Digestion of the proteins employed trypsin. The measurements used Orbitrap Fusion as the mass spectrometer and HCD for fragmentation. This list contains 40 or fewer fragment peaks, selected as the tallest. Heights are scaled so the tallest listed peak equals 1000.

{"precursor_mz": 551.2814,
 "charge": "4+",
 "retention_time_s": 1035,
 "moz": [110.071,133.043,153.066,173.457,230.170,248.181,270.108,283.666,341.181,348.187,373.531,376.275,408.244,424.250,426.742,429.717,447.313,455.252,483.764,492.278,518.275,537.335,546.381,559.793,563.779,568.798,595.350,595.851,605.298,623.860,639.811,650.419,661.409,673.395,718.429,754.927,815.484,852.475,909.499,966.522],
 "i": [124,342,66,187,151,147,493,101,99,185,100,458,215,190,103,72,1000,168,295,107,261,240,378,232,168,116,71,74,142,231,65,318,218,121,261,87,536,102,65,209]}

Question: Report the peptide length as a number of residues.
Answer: Number of residues: 17.

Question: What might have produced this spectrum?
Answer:
1. [TMT6plex]-GHIISDGGC[Carbamidomethyl]TC[Carbamidomethyl]PGDVAK[TMT6plex] [99%]

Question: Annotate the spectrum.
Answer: y1 376.275; y2 447.313; y3 546.381; y4 661.409; y5 718.429; y6 815.484; y6^2+ 408.244; b2 424.250; b3 537.335; b4 650.419; b6 852.475; b6^2+ 426.742; b7 909.499; b7^2+ 455.252; b8 966.522; b8^2+ 483.764; b9^2+ 563.779; b10-H2O^2+ 605.298; int(PGD) 270.108; immonium H 110.071; immonium C(cam) 133.043; tag ion 230.170

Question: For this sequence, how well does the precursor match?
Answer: The deviation from the calculated m/z of 551.2816 is -0.4 ppm.